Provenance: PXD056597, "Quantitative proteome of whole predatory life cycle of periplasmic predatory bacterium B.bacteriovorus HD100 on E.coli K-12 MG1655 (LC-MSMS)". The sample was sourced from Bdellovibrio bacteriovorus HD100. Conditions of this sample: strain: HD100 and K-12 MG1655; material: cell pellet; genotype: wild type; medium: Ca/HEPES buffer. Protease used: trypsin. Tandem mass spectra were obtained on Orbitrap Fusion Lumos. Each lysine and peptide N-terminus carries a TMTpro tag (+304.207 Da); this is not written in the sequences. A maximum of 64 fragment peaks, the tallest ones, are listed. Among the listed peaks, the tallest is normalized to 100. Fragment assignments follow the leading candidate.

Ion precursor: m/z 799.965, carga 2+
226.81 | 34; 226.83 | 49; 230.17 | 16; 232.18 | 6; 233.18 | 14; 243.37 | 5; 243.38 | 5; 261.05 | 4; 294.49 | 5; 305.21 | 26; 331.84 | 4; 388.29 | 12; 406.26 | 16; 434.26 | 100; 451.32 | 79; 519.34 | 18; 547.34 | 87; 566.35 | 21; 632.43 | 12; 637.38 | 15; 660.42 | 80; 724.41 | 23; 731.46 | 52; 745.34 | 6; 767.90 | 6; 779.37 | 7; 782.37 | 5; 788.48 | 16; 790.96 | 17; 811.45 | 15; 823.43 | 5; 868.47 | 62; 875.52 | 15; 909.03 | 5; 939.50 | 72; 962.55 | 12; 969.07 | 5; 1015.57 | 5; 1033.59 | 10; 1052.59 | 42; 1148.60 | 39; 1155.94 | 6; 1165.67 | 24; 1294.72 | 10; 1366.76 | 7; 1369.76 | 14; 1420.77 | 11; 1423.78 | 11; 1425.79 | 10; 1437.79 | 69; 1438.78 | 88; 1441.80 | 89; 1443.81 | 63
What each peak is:
* 451.32 = y1 +K
* 566.35 = y2 +D
* 637.38 = y3 +A
* 724.41 = y4 +S
* 811.45 = y5 +S
* 868.47 = y6 +G
* 939.50 = y7 +A
* 1052.59 = y8 +I
* 1165.67 = y9 +I
* 434.26 = b1 +E
* 547.34 = b2 +I
* 660.42 = b3 +I
* 731.46 = b4 +A
* 788.48 = b5 +G
* 875.52 = b6 +S
* 962.55 = b7 +S
* 1033.59 = b8 +A
* 1148.60 = b9 +D
* 1015.57 = b8-H2O
* 406.26 = a1
* 519.34 = a2
* 632.43 = a3
* 790.96 = prec-H2O 2+
* 305.21 = tag ion
Sequences that fit:
1. EIIAGSSADK, 0.99
Explained intensity: 60%
Bond coverage: 9 of 9
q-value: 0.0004
Protein's organism: Bdellovibrio bacteriovorus